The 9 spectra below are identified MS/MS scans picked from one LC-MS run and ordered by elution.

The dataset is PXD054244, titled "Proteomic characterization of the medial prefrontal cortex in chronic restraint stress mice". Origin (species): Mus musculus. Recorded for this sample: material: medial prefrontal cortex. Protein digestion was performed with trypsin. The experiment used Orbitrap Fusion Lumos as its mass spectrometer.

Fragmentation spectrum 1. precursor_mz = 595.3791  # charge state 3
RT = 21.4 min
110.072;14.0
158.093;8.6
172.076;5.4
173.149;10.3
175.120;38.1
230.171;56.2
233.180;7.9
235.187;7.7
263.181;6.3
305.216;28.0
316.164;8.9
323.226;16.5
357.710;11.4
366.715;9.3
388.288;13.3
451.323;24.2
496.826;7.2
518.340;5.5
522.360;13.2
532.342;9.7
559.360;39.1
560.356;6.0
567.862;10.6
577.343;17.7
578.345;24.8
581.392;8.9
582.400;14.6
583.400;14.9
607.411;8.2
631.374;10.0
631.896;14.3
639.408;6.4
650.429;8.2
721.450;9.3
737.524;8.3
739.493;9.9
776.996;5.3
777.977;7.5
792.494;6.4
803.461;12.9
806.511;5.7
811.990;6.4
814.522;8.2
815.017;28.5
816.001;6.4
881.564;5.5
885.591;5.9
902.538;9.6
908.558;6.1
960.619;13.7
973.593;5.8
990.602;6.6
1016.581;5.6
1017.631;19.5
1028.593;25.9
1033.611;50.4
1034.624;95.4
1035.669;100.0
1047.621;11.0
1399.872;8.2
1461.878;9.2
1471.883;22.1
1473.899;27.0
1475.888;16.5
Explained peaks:
559.360 b6-NH3²⁺
305.216 whole tag
451.323 y1
631.896 b7²⁺
522.360 y2
1047.621 y8
567.862 b6²⁺
532.342 b5²⁺
721.450 y4
737.524 b1
650.429 y3
496.826 b4²⁺
990.602 y7
792.494 y5
Interpretation: (+304.21)-K(+304.21)GPTAAQAK(+304.21)
Est. probability: 90%
Formula: C61[13C]21H141N15[15N]6O21 | Error: +1.0 ppm | Backbone bonds with an ion: 7 of 8 | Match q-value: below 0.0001 | Source protein: Endothelial differentiation-related factor 1 (Edf1, Q9JMG1)

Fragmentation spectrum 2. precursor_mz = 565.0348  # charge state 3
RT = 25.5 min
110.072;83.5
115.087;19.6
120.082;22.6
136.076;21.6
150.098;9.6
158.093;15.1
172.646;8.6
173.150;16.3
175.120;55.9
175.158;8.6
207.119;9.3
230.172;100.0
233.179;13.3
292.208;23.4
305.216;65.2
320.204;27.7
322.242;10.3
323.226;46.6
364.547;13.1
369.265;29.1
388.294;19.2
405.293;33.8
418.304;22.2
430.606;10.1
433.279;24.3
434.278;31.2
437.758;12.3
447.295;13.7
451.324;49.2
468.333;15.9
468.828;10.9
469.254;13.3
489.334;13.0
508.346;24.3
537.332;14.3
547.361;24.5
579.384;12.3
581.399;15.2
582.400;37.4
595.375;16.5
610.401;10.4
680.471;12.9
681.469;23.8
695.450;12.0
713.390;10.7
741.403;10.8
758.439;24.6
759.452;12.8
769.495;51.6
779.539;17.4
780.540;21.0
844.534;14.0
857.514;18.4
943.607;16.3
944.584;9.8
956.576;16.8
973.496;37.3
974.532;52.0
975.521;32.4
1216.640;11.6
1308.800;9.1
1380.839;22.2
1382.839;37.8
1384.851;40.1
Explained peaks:
305.216 whole tag
451.324 y1
369.265 b1²⁺
758.439 y4
508.346 y2
136.076 imm. Y
857.514 y5
956.576 y6
595.375 y3
468.333 b3²⁺
741.403 y4-NH3
Interpretation: (+304.21)-K(+304.21)VVYSGK(+304.21)
Est. probability: 90%
Formula: C60[13C]21H136N12[15N]6O19 | Error: +4.1 ppm | Backbone bonds with an ion: 6 of 6 | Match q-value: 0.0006 | Source protein: Low-density lipoprotein receptor-related protein 1B (Lrp1b, Q9JI18)

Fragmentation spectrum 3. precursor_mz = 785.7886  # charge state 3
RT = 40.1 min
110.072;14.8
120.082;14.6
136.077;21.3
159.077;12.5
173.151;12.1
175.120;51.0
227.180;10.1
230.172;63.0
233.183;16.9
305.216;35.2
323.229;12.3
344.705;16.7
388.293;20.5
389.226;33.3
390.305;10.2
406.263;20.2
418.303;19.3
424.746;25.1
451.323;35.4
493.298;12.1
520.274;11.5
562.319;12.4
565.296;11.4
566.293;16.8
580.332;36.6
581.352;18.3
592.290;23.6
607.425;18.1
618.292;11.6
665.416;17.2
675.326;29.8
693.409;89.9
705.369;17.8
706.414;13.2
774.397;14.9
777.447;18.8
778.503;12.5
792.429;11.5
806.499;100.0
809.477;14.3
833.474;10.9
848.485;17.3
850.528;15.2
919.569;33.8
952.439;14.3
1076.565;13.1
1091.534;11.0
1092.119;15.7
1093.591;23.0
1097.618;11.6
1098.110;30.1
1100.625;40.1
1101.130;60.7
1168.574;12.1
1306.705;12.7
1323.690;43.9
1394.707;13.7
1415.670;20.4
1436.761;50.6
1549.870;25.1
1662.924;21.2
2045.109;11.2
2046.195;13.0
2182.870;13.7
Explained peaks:
806.499 b5
693.409 b4
175.120 y1
1436.761 y9
1323.690 y8
580.332 b3
305.216 whole tag
919.569 b6
1549.870 y10
1093.591 y6
1662.924 y11
406.263 b1
607.425 y2
665.416 a4
850.528 y4
1076.565 y6-NH3
778.503 a5
562.319 b3-H2O
493.298 b2
833.474 y4-NH3
Interpretation: (+304.21)-TSSLLILTENENEK(+304.21)R
Est. probability: 99%
Formula: C89[13C]14H177N23[15N]4O34 | Error: +5.8 ppm | Backbone bonds with an ion: 11 of 14 | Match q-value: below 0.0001 | Source protein: Serine/threonine-protein kinase MRCK beta (Cdc42bpb, Q7TT50)
Looks chimeric with: (+304.21)-QTTAAAAATFSEQVGGGSGGAGR [z=3] - y9 675.326, b4 706.414, b5 777.447, b6 848.485

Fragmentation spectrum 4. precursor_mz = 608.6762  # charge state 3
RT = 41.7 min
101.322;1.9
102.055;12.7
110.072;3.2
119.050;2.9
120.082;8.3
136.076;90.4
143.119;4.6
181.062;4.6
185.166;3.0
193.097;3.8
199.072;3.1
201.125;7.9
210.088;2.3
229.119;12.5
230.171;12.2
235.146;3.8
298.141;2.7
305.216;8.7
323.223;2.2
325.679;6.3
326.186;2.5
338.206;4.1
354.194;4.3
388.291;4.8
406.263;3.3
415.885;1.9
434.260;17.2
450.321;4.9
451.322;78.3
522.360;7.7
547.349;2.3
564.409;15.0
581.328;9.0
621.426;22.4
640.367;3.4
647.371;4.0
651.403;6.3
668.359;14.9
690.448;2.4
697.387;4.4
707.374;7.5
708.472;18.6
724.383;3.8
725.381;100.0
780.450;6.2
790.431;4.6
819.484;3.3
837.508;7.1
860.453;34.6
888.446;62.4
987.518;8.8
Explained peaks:
725.381 b4
136.076 imm. Y
451.322 y1
888.446 b5
860.453 a5
621.426 y3
434.260 b1
564.409 y2
668.359 b3
102.055 imm. E
229.119 int VE
581.328 b2
987.518 b6
305.216 whole tag
120.082 imm. F
201.125 int VE-CO
707.374 b4-H2O
837.508 y5
697.387 a4
640.367 a3
406.263 a1
819.484 y5-H2O
690.448 y4-H2O
Interpretation: (+304.21)-EFSGYVESGLK(+304.21)
Est. probability: 99%
Formula: C71[13C]14H132N14[15N]4O25 | Error: +5.8 ppm | Backbone bonds with an ion: 9 of 10 | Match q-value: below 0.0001 | Source protein: Annexin A7 (Anxa7, Q07076)

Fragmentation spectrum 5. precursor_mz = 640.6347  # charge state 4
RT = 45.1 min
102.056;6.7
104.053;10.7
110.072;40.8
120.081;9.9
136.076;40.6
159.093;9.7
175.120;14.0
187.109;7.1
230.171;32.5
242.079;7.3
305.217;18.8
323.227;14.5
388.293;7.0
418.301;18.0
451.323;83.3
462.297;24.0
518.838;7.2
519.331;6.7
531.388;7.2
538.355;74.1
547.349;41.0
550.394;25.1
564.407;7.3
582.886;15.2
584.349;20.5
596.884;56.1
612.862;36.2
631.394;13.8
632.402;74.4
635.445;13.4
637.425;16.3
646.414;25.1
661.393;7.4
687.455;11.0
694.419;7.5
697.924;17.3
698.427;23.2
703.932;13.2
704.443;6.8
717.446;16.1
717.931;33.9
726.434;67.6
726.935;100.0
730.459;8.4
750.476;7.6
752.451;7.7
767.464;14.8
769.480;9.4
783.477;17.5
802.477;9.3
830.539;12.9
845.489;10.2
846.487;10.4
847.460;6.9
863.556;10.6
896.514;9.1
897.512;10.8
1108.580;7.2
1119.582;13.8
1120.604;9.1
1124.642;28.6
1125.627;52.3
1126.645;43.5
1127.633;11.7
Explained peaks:
726.935 b9²⁺ M+1
451.323 y1
632.402 b7²⁺
538.355 y2
726.434 b9²⁺
596.884 b6²⁺
547.349 b5²⁺
462.297 b3²⁺
698.427 b8²⁺ M+1
305.217 whole tag
697.924 b8²⁺
637.425 y3
104.053 imm. M
896.514 y6
752.451 y4
518.838 b4²⁺
Interpretation: (+304.21)-K(+304.21)ADIGVAMGIVGSDVSK(+304.21)
Est. probability: 99%
Formula: C94[13C]21H198N22[15N]6O33S | Error: +6.8 ppm | Backbone bonds with an ion: 12 of 16 | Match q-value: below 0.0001 | Source protein: Sodium/potassium-transporting ATPase subunit alpha-1 (Atp1a1, Q8VDN2)

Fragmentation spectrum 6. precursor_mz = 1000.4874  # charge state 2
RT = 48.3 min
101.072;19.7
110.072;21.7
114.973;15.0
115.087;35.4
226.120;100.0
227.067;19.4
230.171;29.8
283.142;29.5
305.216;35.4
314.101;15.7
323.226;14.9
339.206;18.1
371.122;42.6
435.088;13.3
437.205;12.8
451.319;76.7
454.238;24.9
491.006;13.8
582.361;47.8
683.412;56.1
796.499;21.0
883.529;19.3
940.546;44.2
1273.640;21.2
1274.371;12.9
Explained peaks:
226.120 int PQ
451.319 y1
683.412 y3
582.361 y2
940.546 y6
371.122 b4-H2O
305.216 whole tag
283.142 int GPQ
1273.640 y9
796.499 y4
101.072 imm. Q
227.067 b2-H2O
883.529 y5
314.101 b3-H2O
Interpretation: (+42.01)-SDSGPQLDSMGSLTMK(+304.21)
Est. probability: 90%
Formula: C76[13C]7H139N19[15N]2O31S2 | Error: +2.0 ppm | Backbone bonds with an ion: 7 of 15 | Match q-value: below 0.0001 | Source protein: E3 ubiquitin-protein ligase Itchy (Itch, Q8C863)

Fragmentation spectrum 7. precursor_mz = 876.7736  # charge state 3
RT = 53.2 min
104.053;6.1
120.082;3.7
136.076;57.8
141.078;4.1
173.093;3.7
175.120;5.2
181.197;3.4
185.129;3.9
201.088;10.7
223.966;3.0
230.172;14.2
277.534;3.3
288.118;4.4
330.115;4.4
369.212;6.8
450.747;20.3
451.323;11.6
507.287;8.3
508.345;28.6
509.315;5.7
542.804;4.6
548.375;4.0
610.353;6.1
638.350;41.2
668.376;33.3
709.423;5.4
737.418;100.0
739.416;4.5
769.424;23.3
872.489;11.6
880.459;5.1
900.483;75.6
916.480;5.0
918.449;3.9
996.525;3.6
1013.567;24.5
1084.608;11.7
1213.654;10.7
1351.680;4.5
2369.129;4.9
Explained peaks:
737.418 b4
900.483 b5
136.076 imm. Y
638.350 b3
668.376 y3
508.345 y2
1013.567 b6
769.424 y4
1084.608 b7
451.323 y1
872.489 a5
1213.654 b8
201.088 int AE
104.053 imm. M
610.353 a3
709.423 a4
880.459 y5-NH3
185.129 int LA
120.082 imm. F
173.093 int AE-CO
Interpretation: (+304.21)-GFEVYLAEMSADNQTC(+57.02)GK(+304.21)
Est. probability: 99%
Formula: C101[13C]14H180N24[15N]4O37S2 | Error: +5.1 ppm | Backbone bonds with an ion: 10 of 17 | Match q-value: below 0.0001 | Source protein: YLP motif-containing protein 1 (Ylpm1, Q9R0I7)

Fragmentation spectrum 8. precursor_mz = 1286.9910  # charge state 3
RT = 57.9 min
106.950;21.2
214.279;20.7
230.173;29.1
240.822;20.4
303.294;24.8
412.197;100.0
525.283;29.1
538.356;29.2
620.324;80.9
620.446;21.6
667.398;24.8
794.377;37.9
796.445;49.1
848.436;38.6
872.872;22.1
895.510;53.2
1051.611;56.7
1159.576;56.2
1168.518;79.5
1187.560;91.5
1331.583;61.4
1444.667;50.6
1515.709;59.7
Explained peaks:
412.197 int PWQ
1168.518 b8
1331.583 b9
1515.709 b11
1051.611 y7
895.510 y5
1444.667 b10
796.445 y4
794.377 b4
538.356 y2
525.283 int PWQL
667.398 y3
Interpretation: (+304.21)-MNEDTGTDYLAPWQLAQVADGGGIGVVEESK(+304.21)
Est. probability: 90%
Formula: C156[13C]14H266N38[15N]4O57S | Error: +6.0 ppm | Backbone bonds with an ion: 10 of 30 | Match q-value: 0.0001 | Source protein: Prostaglandin reductase 2 (Ptgr2, Q8VDQ1)

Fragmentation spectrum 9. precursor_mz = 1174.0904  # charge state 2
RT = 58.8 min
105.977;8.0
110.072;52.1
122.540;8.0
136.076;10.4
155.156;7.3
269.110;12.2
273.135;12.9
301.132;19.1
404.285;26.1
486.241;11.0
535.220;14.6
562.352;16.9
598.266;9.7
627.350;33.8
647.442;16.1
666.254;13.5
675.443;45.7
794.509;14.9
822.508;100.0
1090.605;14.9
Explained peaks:
822.508 b5
110.072 imm. H
675.443 b4
404.285 b1
301.132 int HY
562.352 b3
647.442 a4
1090.605 b8
794.509 a5
535.220 y4
666.254 y5
273.135 int HY-CO
269.110 int MH
136.076 imm. Y
Interpretation: (+304.21)-VTGLFPGNYVESIMHYTD
Est. probability: 90%
Formula: C101[13C]7H160N22[15N]2O32S | Error: +5.8 ppm | Backbone bonds with an ion: 7 of 17 | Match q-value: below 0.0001